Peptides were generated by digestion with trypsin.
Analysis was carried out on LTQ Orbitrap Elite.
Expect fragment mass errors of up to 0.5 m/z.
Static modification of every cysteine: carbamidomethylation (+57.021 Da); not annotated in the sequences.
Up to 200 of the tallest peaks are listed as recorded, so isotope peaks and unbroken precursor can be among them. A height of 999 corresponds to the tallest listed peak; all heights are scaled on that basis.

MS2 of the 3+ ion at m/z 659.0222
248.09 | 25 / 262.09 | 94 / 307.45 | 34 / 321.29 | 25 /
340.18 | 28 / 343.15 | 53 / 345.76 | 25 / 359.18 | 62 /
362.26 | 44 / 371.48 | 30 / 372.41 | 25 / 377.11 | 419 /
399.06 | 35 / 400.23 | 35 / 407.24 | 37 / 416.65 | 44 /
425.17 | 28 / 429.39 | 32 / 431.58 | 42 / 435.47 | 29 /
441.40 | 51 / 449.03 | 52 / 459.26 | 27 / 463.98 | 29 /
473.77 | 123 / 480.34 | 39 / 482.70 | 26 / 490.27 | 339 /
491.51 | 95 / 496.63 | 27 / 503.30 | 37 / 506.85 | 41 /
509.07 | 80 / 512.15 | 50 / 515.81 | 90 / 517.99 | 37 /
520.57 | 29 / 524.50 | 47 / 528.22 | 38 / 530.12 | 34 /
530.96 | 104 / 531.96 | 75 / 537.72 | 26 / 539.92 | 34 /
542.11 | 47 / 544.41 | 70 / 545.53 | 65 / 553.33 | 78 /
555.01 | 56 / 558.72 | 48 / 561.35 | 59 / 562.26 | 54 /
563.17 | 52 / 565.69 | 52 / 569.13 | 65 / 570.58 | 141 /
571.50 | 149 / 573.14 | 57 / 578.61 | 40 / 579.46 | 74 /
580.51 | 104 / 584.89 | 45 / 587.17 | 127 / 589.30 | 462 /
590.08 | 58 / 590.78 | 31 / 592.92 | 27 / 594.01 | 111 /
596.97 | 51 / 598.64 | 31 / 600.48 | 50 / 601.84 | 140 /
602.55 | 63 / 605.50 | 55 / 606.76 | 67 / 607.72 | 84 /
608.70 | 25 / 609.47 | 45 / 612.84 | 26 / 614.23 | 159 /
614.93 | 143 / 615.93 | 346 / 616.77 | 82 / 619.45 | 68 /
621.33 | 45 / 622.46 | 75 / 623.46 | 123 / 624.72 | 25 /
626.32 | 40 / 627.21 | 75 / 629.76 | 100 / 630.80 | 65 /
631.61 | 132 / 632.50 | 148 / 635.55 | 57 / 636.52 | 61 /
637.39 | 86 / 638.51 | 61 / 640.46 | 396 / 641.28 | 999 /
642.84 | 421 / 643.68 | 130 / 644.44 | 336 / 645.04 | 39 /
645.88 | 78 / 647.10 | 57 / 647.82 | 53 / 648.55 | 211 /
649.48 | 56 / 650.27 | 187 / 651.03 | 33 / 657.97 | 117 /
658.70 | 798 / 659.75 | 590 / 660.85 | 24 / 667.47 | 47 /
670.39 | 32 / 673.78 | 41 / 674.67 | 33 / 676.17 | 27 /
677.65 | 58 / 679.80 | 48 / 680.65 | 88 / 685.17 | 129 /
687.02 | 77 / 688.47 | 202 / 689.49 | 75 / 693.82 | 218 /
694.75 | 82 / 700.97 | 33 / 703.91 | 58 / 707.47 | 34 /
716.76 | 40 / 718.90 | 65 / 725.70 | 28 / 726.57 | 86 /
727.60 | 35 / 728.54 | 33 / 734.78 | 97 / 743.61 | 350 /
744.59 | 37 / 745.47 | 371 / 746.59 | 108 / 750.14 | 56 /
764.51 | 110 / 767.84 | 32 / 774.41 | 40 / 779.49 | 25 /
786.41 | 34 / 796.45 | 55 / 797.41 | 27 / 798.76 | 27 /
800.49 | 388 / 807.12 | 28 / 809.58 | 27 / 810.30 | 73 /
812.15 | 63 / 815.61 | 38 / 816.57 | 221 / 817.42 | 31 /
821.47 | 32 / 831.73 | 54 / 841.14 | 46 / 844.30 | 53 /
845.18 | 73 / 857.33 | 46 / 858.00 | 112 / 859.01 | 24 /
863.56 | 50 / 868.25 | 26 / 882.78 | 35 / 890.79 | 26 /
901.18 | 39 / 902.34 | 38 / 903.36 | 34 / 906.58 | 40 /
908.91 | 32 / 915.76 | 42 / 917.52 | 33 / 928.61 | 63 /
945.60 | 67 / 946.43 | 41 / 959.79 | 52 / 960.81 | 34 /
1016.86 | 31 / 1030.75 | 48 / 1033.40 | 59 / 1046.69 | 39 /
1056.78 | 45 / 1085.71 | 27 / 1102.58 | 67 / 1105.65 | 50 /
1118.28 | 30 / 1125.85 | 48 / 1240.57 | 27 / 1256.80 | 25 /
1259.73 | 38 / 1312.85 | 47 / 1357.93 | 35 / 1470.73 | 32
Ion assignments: 262.09: y2, 377.11: y3, 589.30: y5, 688.47: y6, 745.47: y7, 816.57: y8, 945.60: y9, 509.07: y10++, 594.01: y12++, 650.27: y13++, 515.81: b10++, 580.51: b11++, 615.93: b12++, 644.44: b13++, 693.82: b14++, 571.50: b11-H2O++, 490.27: y4 or b4, 743.61: b15++ or y15++, 689.49: y6 iso1, 746.59: y7 iso1, 817.42: y8 iso1, 946.43: y9 iso1
Sequence: KPYTEGLGLAEAGVVLDSR (99%)
PTMs: none | Intensity explained: 25% | Bonds covered: 10 of 18 | Stretches of unproven order: K1-G6, G8-L9, V15-L16, S18-R19